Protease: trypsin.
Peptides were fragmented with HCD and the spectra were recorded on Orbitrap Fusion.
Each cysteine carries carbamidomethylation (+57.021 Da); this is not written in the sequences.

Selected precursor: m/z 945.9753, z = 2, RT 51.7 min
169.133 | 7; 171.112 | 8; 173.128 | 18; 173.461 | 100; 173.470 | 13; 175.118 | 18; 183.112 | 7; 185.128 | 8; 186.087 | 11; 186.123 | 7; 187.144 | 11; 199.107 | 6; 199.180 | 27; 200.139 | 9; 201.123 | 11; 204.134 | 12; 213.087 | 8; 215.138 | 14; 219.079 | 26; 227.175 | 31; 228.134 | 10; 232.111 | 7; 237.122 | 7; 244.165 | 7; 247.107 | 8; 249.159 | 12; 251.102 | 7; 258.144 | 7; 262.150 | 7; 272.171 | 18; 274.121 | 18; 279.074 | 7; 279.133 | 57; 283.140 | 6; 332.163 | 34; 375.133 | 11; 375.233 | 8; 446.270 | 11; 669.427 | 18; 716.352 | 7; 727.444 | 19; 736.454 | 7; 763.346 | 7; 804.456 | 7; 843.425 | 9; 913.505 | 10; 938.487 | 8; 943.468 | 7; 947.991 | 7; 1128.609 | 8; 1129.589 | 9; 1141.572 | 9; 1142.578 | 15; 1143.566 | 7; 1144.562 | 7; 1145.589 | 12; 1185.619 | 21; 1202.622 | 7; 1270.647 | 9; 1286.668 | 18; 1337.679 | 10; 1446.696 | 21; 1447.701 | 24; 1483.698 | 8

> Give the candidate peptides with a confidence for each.
AM(ox)ILCTGSQGEPLAALSR
Match confidence: firm, 99%

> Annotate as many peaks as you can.
175.118 y1 | 262.150 y2 | 375.233 y3 | 446.270 y4 | 727.444 y7 | 913.505 y9 | 1185.619 y12 | 1286.668 y13 | 1446.696 y14 | 219.079 b2 | 332.163 b3 | 763.346 b7 | 1447.701 y14 isotope

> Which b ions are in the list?
b2, b3 and b7.

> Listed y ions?
y1, y2, y3, y4, y7, y9, y12, y13 and y14.

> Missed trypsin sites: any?
No site was missed.

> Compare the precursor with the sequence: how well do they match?
Calculated m/z: 945.9742; error: +1.1 ppm.